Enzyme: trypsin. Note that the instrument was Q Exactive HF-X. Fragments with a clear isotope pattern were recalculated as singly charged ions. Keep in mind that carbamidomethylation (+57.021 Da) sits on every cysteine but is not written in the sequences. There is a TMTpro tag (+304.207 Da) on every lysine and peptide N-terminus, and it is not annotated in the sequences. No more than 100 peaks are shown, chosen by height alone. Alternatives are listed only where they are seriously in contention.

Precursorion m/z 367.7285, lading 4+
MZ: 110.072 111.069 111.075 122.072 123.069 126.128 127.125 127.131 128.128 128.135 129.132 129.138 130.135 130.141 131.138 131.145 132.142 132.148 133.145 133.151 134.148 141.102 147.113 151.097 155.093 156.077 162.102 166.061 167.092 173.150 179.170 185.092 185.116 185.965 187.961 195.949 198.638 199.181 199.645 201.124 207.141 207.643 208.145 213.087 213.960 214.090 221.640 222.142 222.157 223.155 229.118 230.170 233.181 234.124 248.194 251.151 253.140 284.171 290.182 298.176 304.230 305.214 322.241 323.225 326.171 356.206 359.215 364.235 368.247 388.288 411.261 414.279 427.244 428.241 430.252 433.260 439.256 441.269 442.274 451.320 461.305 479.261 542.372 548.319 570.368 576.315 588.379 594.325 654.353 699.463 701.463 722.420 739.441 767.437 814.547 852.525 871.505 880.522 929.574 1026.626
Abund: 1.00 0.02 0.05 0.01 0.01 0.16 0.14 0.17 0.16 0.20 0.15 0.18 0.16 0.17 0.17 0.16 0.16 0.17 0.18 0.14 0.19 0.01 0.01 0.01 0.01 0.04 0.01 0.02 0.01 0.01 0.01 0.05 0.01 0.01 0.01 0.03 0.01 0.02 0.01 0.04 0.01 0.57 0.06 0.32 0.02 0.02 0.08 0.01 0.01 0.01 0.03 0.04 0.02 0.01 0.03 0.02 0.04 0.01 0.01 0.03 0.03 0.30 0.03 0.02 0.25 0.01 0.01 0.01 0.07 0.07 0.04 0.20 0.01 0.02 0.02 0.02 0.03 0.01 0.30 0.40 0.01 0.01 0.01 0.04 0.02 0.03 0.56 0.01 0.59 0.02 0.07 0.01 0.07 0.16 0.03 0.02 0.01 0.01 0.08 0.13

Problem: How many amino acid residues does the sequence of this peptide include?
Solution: Number of residues: 7.

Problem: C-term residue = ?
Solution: Lysine [K].

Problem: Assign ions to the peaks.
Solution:
y1: 451.320
y2: 588.379
y3: 701.463
y4: 814.547
y5: 929.574
y6: 1026.626
b1: 442.274
b1^2: 221.640
b3: 654.353
b4: 767.437
b5: 880.522
y2-H2O: 570.368
a1: 414.279
a4: 739.441
a5: 852.525
internal PD-CO: 185.092
internal DL-CO: 201.124
internal PD: 213.087
internal IH-CO: 223.155
internal DL: 229.118
internal IH: 251.151
internal PDL: 326.171
internal LIH: 364.235
internal PDLI: 439.256
internal DLIH: 479.261
internal PDLIH: 576.315
Imm-H: 110.072
tag ion: 305.214
reporter ion: 126.128
reporter ion: 127.125
reporter ion: 127.131
reporter ion: 128.128
reporter ion: 128.135
reporter ion: 129.132
reporter ion: 129.138
reporter ion: 130.135
reporter ion: 130.141
reporter ion: 131.138
reporter ion: 131.145
reporter ion: 132.142
reporter ion: 132.148
reporter ion: 133.145
reporter ion: 133.151
reporter ion: 134.148
Imm-H 13C: 111.075
internal PD 13C: 214.090
b1^2 13C: 222.142

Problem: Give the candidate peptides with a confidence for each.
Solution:
1. HPDLIHK 99%

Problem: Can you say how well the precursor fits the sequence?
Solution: Using the theoretical m/z of 367.7286, one obtains an error of -0.4 ppm.

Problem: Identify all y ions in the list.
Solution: y1, y2, y3, y4, y5 and y6.

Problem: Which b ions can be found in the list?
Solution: b1, b3, b4 and b5.

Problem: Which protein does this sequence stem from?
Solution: Valacyclovir hydrolase isoform X1 (BPHL, A0A9F2KVY8), residues 152 to 158.